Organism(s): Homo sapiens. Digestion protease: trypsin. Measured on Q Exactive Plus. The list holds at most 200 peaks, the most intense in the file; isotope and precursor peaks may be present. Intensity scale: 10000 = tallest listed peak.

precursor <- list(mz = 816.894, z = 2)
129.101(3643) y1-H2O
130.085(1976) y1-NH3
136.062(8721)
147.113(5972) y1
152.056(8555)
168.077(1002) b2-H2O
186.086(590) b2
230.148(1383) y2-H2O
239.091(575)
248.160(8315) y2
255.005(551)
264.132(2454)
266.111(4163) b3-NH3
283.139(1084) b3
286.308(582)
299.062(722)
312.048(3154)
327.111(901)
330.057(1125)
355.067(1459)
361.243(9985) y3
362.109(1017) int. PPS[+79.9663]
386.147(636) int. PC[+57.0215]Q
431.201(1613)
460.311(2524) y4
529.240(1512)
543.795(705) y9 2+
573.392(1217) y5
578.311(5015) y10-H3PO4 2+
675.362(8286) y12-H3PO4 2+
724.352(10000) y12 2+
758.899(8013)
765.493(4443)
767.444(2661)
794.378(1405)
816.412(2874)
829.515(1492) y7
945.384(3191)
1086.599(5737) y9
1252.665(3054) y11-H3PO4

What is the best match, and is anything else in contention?
QGPPS[+79.9663]PC[+57.0215]QQLVLTK
Probability: 99%